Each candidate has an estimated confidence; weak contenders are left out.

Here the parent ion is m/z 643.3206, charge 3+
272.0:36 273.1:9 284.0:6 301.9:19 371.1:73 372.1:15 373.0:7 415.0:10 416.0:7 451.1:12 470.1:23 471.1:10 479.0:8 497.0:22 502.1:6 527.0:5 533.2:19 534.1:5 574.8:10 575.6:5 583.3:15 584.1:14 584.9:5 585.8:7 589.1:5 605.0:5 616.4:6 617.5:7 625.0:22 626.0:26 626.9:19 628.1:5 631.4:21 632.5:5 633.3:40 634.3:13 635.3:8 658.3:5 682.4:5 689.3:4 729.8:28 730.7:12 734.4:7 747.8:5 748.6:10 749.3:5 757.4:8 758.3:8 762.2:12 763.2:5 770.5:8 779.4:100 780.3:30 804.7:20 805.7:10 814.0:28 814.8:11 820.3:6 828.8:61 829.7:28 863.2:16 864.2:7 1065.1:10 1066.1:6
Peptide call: DWLSSYEALTEYVVPR
Conf.: near certain
Chemical formula: C89H130N20O28
Theoretical neutral mass: 1926.9363 Da
Precursor error: +1.9 ppm
Explained intensity: 54%
Cleavages seen: 10 of 15
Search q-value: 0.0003
Neutral mass: 1926.940 Da
Residues whose order the peaks leave open: D1-W2, Y6-L9, P15-R16
Peak identities:
- 272.0: y2
- 371.1: y3
- 470.1: y4
- 633.3: y5
- 762.2: y6
- 757.4: y13++
- 814.0: y14++
- 301.9: b2
- 415.0: b3
- 502.1: b4
- 589.1: b5
- 533.2: b9++
- 729.8: b12++
- 779.4: b13++
- 828.8: b14++
- 284.0: b2-H2O
- 574.8: b10-H2O++
- 863.2: y7 or b7-H2O
- 372.1: y3 13C
- 634.3: y5 13C
- 763.2: y6 13C

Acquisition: Proteins were cut into peptides with trypsin. Fragmentation: CID. Expect fragment mass errors of up to 0.5 m/z.